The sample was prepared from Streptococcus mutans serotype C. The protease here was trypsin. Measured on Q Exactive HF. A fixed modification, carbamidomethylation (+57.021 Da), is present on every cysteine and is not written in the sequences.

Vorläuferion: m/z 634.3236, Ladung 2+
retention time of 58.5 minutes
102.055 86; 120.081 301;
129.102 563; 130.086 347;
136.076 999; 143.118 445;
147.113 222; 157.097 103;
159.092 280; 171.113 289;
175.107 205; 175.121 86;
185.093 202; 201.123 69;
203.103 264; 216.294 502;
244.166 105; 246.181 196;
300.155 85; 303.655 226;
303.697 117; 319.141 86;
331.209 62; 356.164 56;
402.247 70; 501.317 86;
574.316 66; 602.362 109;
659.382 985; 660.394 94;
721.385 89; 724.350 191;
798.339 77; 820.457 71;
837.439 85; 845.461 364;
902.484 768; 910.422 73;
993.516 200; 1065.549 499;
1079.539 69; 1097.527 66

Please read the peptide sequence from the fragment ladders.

Given a precursor m/z of 634.3236 and a charge of 2+, the neutral mass equals 1266.633 Da.

y series, read from the C-terminus, starting from water plus a proton (19.018):
y1 175.121: +156.103 = R
y? 331.209: +156.088 = possibly R, or G + V (order not shown)
y? 402.247: +71.038 = A
y? 501.317: +99.070 = V
y? 602.362: +101.045 = T
y? 659.382: +57.020 = G
y? 845.461: +186.079 = W
y? 902.484: +57.023 = G
y? 1065.549: +163.065 = Y
Whole peptide (MH+) minus the last y ion: 202.09 = possibly A + M, or T + T (order not shown)

Result: <202.09>YGWGTVA<156.088>R, incomplete where a mass is shown.

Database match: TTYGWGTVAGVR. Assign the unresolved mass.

The gap of 202.09 is TT, calculated 202.095.
The gap of 156.088 is GV, calculated 156.090.
Its calculated mass is 1266.636 Da, and the precursor gives 1266.633.

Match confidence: 0.99
Fragment assignments:
| m/z | ion |
|---|---|
| 129.10 | internal GV-CO |
| 136.08 | imm. Y |
| 143.12 | internal VA-CO |
| 157.10 | internal GV |
| 159.09 | imm. W |
| 171.11 | internal VA |
| 175.11 | a2 |
| 175.12 | y1 |
| 185.09 | b2-H2O |
| 201.12 | internal TV |
| 203.10 | b2 |
| 331.21 | y3 |
| 402.25 | y4 |
| 501.32 | y5 |
| 602.36 | y6 |
| 659.38 | y7 |
| 845.46 | y8 |
| 902.48 | y9 |
| 1065.55 | y10 |
Probable co-eluting peptide: NGFEVFTQTPK [z=2] - y1 147.11, y2 244.17, b3 319.14, y5 574.32, y6 721.39, y7 820.46